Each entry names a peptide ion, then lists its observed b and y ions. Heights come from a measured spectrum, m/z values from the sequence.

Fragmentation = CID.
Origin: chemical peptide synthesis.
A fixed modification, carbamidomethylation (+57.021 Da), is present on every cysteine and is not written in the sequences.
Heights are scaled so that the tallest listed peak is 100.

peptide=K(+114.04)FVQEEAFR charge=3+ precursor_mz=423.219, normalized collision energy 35
175.119,10 (y1);
197.116,4 (y3 2+);
245.145,8 (b3 2+);
261.637,8 (y4 2+);
309.174,51 (b4 2+);
322.187,38 (y2);
326.158,12 (y5 2+);
373.695,44 (b5 2+);
390.214,39 (b2);
393.224,100 (y3);
438.217,50 (b6 2+);
439.722,11 (y7 2+);
473.735,27 (b7 2+);
489.282,28 (b3);
513.256,5 (y8 2+);
522.267,53 (y4);
547.269,6 (b8 2+);
617.341,24 (b4);
651.310,37 (y5);
746.383,10 (b5);
779.368,2 (y6);
875.426,1 (b6)

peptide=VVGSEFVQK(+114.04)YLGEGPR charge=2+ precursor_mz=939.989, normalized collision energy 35
272.172,3 (y2);
329.193,41 (y3);
458.236,14 (y4);
472.240,4 (b5);
515.257,100 (y5);
517.275,3 (y8 2+);
581.304,2 (y9 2+);
619.309,17 (b6);
626.322,5 (b10 2+);
628.341,58 (y6);
630.838,5 (y10 2+);
682.864,2 (b11 2+);
704.373,7 (y11 2+);
711.375,1 (b12 2+);
718.377,16 (b7);
768.894,8 (y12 2+);
791.405,96 (y7);
812.410,16 (y13 2+);
840.921,49 (y14 2+);
846.436,17 (b8);
852.933,1 (b15 2+);
890.455,22 (y15 2+);
1033.542,67 (y8);
1088.573,33 (b9);
1161.601,91 (y9);
1251.637,18 (b10);
1260.670,43 (y10);
1364.721,53 (b11);
1407.738,33 (y11);
1421.742,8 (b12);
1536.781,4 (y12);
1550.785,29 (b13);
1607.806,6 (b14);
1623.812,1 (y13);
1680.834,4 (y14)

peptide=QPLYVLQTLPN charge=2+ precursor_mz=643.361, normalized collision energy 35
230.114,64 (y2);
343.198,3 (y3);
444.245,1 (y4);
572.304,3 (y5);
601.334,9 (b5);
685.388,3 (y6);
714.419,3 (b6);
842.477,5 (b7);
943.525,1 (b8);
1056.609,100 (b9)

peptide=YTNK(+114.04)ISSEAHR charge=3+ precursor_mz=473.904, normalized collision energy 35
156.593,3 (y2 2+);
175.119,12 (y1);
192.111,31 (y3 2+);
256.632,3 (y4 2+);
265.118,23 (b2);
300.148,23 (y5 2+);
311.153,3 (b4 2+);
312.178,17 (y2);
343.664,50 (y6 2+);
367.695,6 (b5 2+);
379.161,5 (b3);
383.215,50 (y3);
400.206,20 (y7 2+);
411.211,14 (b6 2+);
454.727,48 (b7 2+);
512.258,28 (y4);
519.249,4 (b8 2+);
521.275,18 (y8 2+);
554.767,4 (b9 2+);
578.297,100 (y9 2+);
599.290,54 (y5);
621.299,22 (b4);
623.297,10 (b10 2+);
628.821,48 (y10 2+);
686.322,72 (y6);
734.383,19 (b5);
799.406,7 (y7);
821.415,7 (b6);
908.447,1 (b7);
1037.490,1 (b8)

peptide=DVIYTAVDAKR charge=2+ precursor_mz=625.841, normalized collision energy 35
215.103,19 (b2);
303.214,2 (y2);
328.187,27 (b3);
330.195,3 (y6 2+);
374.251,16 (y3);
380.719,8 (y7 2+);
462.251,36 (y8 2+);
489.278,26 (y4);
491.250,10 (b4);
518.793,100 (y9 2+);
538.785,3 (b10 2+);
568.327,18 (y10 2+);
588.346,38 (y5);
592.298,9 (b5);
659.383,56 (y6);
663.335,7 (b6);
760.431,97 (y7);
762.403,7 (b7);
877.430,3 (b8);
923.495,97 (y8);
948.467,2 (b9);
1036.579,19 (y9);
1076.562,1 (b10)

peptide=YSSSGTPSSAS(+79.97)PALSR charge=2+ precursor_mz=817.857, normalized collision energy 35
251.103,3 (b2);
262.151,7 (y2);
375.235,4 (y3);
425.167,2 (b4);
446.272,3 (y4);
478.216,5 (y9 2+);
482.188,2 (b5);
526.742,7 (y10 2+);
543.325,31 (y5);
577.266,4 (y11 2+);
583.236,9 (b6);
649.293,5 (y13 2+);
680.289,2 (b7);
692.809,12 (y14 2+);
710.323,15 (y6);
736.325,2 (y15 2+);
767.321,2 (b8);
781.360,12 (y7);
854.353,1 (b9);
868.392,9 (y8);
925.390,3 (b10);
955.424,13 (y9);
1052.477,100 (y10);
1092.388,1 (b11);
1153.525,4 (y11);
1210.546,5 (y12);
1260.478,2 (b13);
1297.578,3 (y13);
1373.562,3 (b14);
1460.594,2 (b15)

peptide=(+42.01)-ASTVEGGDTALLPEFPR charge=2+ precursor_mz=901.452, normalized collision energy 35
419.240,5 (y3);
644.289,1 (b7);
645.336,100 (y5);
758.420,16 (y6);
759.316,8 (b8);
860.363,4 (b9);
871.504,5 (y7);
931.400,6 (b10);
942.541,2 (y8);
1043.588,1 (y9);
1044.484,28 (b11);
1157.568,61 (b12);
1158.615,44 (y10);
1272.658,1 (y12);
1530.732,1 (b15)

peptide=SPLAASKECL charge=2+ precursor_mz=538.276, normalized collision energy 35
185.092,10 (b2);
292.133,11 (y2);
298.176,31 (b3);
369.213,42 (b4);
389.692,2 (y7 2+);
392.714,3 (b8 2+);
421.175,5 (y3);
440.250,39 (b5);
446.234,19 (y8 2+);
472.729,60 (b9 2+);
494.760,23 (y9 2+);
527.282,8 (b6);
549.270,16 (y4);
636.302,62 (y5);
655.377,5 (b7);
707.339,100 (y6);
778.376,60 (y7);
784.420,12 (b8);
891.460,18 (y8);
944.451,11 (b9)

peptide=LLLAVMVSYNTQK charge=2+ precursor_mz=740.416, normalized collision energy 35
227.175,9 (b2);
275.171,5 (y2);
340.259,9 (b3);
376.219,35 (y3);
411.297,22 (b4);
420.217,5 (y7 2+);
485.737,4 (y8 2+);
490.262,38 (y4);
510.365,44 (b5);
535.271,7 (y9 2+);
570.790,13 (y10 2+);
627.332,73 (y11 2+);
641.405,91 (b6);
653.325,89 (y5);
827.506,55 (b8);
839.426,80 (y7);
970.466,100 (y8);
990.569,18 (b9);
1069.535,35 (y9);
1104.612,29 (b10);
1140.572,24 (y10);
1205.660,9 (b11);
1253.656,11 (y11);
1333.718,15 (b12)

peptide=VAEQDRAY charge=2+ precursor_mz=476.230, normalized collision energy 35
171.113,39 (b2);
182.081,41 (y1);
253.118,13 (y2);
300.155,15 (b3);
326.656,1 (y5 2+);
350.175,3 (b6 2+);
385.693,23 (b7 2+);
391.177,38 (y6 2+);
409.219,16 (y3);
426.696,15 (y7 2+);
428.214,14 (b4);
524.246,37 (y4);
543.241,6 (b5);
652.305,53 (y5);
699.342,16 (b6);
770.379,49 (b7);
781.348,100 (y6);
852.385,27 (y7)

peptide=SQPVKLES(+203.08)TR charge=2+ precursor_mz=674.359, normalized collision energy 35
216.098,10 (b2);
270.661,2 (b5 2+);
412.219,3 (b4);
468.753,2 (y6 2+);
540.314,3 (b5);
566.814,100 (y8 2+);
630.843,2 (y9 2+);
653.398,8 (b6);
695.321,11 (y4);
782.441,9 (b7);
808.405,20 (y5);
936.500,13 (y6);
1035.568,2 (y7);
1132.621,36 (y8)

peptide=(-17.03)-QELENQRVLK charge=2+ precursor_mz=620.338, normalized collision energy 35
241.082,2 (b2);
260.197,17 (y2);
322.216,1 (y5 2+);
354.166,18 (b3);
359.265,6 (y3);
379.238,28 (y6 2+);
441.209,29 (b7 2+);
443.759,15 (y7 2+);
483.209,12 (b4);
490.743,3 (b8 2+);
500.301,46 (y8 2+);
515.366,21 (y4);
597.251,8 (b5);
643.425,17 (y5);
725.310,7 (b6);
757.468,39 (y6);
881.411,42 (b7);
886.510,9 (y7);
980.480,70 (b8);
999.595,1 (y8);
1093.564,100 (b9)

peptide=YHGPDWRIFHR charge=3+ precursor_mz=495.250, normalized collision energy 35
175.119,2 (y1);
228.106,2 (b4 2+);
301.130,23 (b2);
358.151,2 (b3);
457.759,100 (y6 2+);
563.799,4 (y8 2+);
570.231,40 (b5);
572.330,3 (y4);
592.310,72 (y9 2+);
655.315,3 (b10 2+);
660.839,2 (y10 2+)